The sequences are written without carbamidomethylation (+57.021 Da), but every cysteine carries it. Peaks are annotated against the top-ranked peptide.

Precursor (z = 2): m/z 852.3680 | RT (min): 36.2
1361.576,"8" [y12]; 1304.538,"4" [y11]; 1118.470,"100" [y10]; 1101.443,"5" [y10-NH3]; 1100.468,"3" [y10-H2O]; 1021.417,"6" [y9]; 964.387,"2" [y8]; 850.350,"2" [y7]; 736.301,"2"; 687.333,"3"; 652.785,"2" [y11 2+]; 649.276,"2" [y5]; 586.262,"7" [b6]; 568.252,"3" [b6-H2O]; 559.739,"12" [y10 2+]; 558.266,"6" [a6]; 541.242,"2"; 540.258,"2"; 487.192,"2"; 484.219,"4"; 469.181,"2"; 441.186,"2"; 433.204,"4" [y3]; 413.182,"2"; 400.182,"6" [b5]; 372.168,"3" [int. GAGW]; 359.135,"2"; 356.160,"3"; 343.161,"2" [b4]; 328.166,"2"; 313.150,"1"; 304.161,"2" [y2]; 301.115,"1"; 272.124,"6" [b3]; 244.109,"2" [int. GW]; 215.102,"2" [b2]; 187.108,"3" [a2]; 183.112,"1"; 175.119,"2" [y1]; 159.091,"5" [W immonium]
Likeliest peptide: DVGAGWPGNNSTDEER, secure, 99%
Modifications: none
Precursor error: +1.8 ppm
Explained intensity: 86%
Protein match: Chromatin remodeling complex subunit (SMACR_09332, A0A8S8ZGI1)
Residues: 224-239
Stretches of unproven order: D1-V2, N10-S11, T12-D13

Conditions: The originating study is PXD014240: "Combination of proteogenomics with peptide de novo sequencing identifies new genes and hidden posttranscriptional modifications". The sample was obtained from Sordaria macrospora. Sample details: strain: R19027 (wild type); genotype: wild type; genome: PRJNA391581; material: mycelium; time: 7 days; medium: BMM liquid medium; method: trypsin digestion, pH 8. The proteins were cleaved with trypsin.